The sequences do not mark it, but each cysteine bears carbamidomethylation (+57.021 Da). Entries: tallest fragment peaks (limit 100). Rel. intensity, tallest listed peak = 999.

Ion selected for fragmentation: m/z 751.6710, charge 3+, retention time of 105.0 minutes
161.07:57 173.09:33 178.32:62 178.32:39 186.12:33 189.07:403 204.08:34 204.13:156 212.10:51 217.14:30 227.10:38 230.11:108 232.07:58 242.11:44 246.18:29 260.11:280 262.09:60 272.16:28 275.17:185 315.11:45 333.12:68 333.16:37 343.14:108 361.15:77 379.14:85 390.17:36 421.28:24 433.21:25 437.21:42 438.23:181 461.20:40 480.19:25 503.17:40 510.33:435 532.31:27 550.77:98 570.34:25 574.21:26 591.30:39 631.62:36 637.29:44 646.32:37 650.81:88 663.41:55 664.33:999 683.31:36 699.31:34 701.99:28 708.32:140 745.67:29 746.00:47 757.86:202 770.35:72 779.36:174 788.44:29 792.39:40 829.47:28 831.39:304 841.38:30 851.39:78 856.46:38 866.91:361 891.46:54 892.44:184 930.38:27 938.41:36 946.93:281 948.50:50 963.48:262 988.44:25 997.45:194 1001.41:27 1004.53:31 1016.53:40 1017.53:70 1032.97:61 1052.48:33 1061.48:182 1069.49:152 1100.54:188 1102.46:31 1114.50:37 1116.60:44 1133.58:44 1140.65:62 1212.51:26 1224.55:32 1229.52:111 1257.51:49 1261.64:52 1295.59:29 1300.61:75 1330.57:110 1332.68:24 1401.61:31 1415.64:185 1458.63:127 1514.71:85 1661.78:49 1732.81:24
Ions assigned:
ion	m/z
y(2)	204.13
y(3)	275.17
y(4)	438.23
y(6)	664.33
y(7)	779.36
y(8)	892.44
y(9)	963.48
y(10)	1100.54
y(10)^2	550.77
y(12)	1300.61
y(12)^2	650.81
y(13)	1415.64
y(13)^2	708.32
y(14)	1514.71
y(14)^2	757.86
y(15)	1661.78
y(15)^2	831.39
y(16)	1732.81
y(16)^2	866.91
y(17)^2	946.93
y(18)^2	997.45
y(19)^2	1032.97
y(20)^2	1061.48
b(2)	189.07
b(3)	260.11
b(4)	361.15
y(2)-H2O	186.12
y(6)-H2O	646.32
y(17)-NH3^2	938.41
y(18)-H2O^2	988.44
y(20)-H2O^2	1052.48
b(4)-H2O	343.14
b(5)-H2O	503.17
b(6)-H2O	574.21
a(2)	161.07
a(4)	333.16
p-H2O^3	745.67
p-NH3^3	746.00
internal AT	173.09
internal CA-CO	204.08
internal GAT-H2O	212.10
internal PE	227.10
internal GAT	230.11
internal CA	232.07
internal TC	262.09
internal ATC-H2O	315.11
internal ATC	333.12
internal CAF	379.14
internal PEY	390.17
internal AFVD	433.21
internal HALD	437.21
internal PEYA	461.20
internal TCAF	480.19
Candidate sequences:
* MGATCAFVDAEHALDPEYAGK | firm, 99%
Chemical formula: C97H145N25O33S2 | Calculated monoisotopic mass: 2251.9878 Da | Share of listed intensity explained: 72% | Backbone bonds with an ion: 17 of 20 | Precursor neutral mass: 2251.991 Da | Residues whose order the peaks leave open: A10-E11, P16-E17, G20-K21

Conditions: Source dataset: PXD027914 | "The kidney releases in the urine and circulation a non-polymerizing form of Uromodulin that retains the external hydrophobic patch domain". Protein digestion was performed with trypsin. Dissociation method: HCD.